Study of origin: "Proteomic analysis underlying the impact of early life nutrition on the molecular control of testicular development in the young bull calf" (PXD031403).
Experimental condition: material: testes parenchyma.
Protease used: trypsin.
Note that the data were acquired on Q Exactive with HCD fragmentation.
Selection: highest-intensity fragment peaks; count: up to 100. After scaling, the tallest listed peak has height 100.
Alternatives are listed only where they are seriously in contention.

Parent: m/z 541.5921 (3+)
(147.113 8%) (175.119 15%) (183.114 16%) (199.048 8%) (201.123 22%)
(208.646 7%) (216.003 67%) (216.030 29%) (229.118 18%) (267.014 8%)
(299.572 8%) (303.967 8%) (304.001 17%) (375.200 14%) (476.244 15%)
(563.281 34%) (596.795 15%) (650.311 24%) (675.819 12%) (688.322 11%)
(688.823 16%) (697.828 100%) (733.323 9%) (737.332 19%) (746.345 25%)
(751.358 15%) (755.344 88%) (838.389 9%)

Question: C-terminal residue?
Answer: Arginine, R.

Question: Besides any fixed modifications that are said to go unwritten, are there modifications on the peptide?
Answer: No, there is none to report.

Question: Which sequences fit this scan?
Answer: LDSDRTPSTSSTAER
Match confidence: 99%
Next best: -

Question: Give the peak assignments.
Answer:
  175.119 y1
  201.123 a2
  229.118 b2
  375.200 y3
  476.244 y4
  563.281 y5
  596.795 y11^2+
  650.311 y6
  688.322 b6
  688.823 y13-H2O^2+
  697.828 y13^2+
  746.345 y14-H2O^2+
  751.358 y7
  755.344 y14^2+
  838.389 y8